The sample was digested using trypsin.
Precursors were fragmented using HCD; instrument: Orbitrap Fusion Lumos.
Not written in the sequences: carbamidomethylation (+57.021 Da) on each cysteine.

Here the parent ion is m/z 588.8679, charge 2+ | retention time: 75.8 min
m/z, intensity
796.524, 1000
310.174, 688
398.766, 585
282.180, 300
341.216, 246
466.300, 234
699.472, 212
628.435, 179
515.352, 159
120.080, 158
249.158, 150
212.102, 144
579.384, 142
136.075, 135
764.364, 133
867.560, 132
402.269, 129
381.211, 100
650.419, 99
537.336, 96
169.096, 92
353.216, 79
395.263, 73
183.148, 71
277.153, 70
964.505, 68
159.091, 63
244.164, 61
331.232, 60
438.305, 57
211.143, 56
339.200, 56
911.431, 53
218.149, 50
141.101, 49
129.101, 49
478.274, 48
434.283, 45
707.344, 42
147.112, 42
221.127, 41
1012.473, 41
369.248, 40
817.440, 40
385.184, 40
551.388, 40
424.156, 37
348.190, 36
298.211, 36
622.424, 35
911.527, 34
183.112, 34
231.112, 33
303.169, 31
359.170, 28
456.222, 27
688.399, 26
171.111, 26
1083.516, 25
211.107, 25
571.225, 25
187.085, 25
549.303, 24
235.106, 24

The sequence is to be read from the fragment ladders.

Converting the precursor at m/z 588.8679 (2+) to neutral mass gives 1175.721 Da.

The y-ion series, read from the C-terminus, with a start of 19.018 (water plus a proton):
y1 147.112: +128.094 = K
y2 218.149: +71.037 = A
y3 331.232: +113.083 = L/I
y4 402.269: +71.037 = A
y5 515.352: +113.083 = L/I
y6 628.435: +113.083 = L/I
y7 699.472: +71.037 = A
y8 796.524: +97.052 = P
y9 867.560: +71.036 = A
From: last y ion; to: whole peptide (MH+); difference: 309.17 = an unresolved gap

For the b series, read from the N-terminus and start from a proton (1.007):
b 211.107: +210.100 = an unresolved gap
b 310.174: +99.067 = V
b 381.211: +71.037 = A
b 549.303: +168.092 = a gap, perhaps A + P

The steps fix [gap 210.100]VAPALLALAK, where a mass stands for residues that they leave open. Leu and Ile weigh the same, so both are written L.

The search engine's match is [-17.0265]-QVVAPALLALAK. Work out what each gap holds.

210.100 Da is [-17.0265]-QV, whose residues add up to 210.100.
Peptide mass: 1175.728 Da (calculated).

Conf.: 0.99
Explained peaks:
mz,ion
129.101,y1-H2O
141.101,internal AP-CO
147.112,y1
169.096,internal AP
171.111,internal VA
183.112,a2
211.107,b2
218.149,y2
282.180,a3
298.211,internal ALL
310.174,b3
331.232,y3
339.200,internal VAPA
353.216,a4
369.248,internal ALLA
381.211,b4
395.263,internal PALL
398.766,y8++
402.269,y4
434.283,y9++
466.300,internal PALLA
515.352,y5
549.303,b6
579.384,internal PALLAL
628.435,y6
699.472,y7
796.524,y8
867.560,y9